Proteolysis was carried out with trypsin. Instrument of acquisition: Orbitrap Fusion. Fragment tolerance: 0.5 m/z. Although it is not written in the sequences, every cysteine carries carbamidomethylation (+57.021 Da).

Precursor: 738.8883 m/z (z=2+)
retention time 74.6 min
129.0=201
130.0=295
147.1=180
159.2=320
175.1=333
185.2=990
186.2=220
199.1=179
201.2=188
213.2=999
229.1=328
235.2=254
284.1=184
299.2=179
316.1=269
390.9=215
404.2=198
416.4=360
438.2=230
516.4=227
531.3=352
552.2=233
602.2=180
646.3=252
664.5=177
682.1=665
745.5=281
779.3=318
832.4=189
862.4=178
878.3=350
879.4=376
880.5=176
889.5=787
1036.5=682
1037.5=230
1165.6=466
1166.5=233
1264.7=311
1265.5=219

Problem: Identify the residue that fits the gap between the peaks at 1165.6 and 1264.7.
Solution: The residue matching the gap of 99.1 is valine (V), residue mass 99.1.

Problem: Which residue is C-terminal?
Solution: Arginine [R].

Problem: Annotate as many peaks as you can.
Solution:
175.1  y1 +R
416.4  y3 +LQ
531.3  y4 +D
646.3  y5 +D
745.5  y6 +V
832.4  y7 +S
889.5  y8 +G
1036.5  y9 +F
1165.6  y10 +E
1264.7  y11 +V
213.2  b2 +IV
185.2  a2
284.1  a3
1037.5  y9 M+1
1166.5  y10 M+1
1265.5  y11 M+1

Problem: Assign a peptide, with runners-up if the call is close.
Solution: IVVEFGSVDDLQR (very strong, 99%)

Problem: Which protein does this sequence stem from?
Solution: Chromosome-partitioning protein parB (parB, I7GC04), residues 329 to 341.

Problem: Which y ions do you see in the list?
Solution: y1, y3, y4, y5, y6, y7, y8, y9, y10 and y11.

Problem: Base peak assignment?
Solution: What appears at m/z 213.2 is b2, namely the first 2 residues (IV), charge 1+.

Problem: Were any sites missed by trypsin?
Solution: Count: 0.